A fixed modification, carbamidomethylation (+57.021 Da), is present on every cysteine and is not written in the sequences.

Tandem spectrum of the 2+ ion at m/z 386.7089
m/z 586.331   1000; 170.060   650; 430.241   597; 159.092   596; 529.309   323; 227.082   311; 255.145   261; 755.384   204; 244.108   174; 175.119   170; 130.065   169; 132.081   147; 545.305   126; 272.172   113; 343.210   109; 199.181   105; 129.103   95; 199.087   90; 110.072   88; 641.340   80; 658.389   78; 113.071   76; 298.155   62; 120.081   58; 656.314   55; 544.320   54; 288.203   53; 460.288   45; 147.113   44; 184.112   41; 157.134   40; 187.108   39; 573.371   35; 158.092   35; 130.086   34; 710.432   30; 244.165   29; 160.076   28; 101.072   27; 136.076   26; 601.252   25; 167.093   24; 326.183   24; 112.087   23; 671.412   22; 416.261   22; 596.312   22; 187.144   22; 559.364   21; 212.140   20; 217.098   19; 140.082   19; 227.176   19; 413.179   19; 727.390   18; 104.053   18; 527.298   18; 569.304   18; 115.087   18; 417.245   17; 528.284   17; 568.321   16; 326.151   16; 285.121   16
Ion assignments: 586.331 y6, 430.241 y4, 159.092 imm. W, 529.309 y5, 255.145 y2-17, 244.108 b2, 175.119 y1, 272.172 y2, 343.210 y3, 187.108 internal-VS, 158.092 y1-17, 326.183 y3-17, 112.087 imm. R-17, 569.304 y6-17, 568.321 y6-18
Sequence: WGVSAPR [99%]
Modifications: none
Formula: C35H53N11O9
Calculated mass: 771.4028 Da
Error: +0.6 ppm
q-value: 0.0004
Observed mass: 771.403 Da
Order not shown by the fragments: none

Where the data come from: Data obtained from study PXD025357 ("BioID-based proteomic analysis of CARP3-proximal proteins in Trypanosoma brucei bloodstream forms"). The biological material was derived from Trypanosoma brucei. Sample details: material: cells; time: bloodstream form. The proteins had been digested by trypsin. The spectra were recorded on Q Exactive. Multiply charged fragments may be listed at their singly charged m/z, since the data were charge-deconvoluted.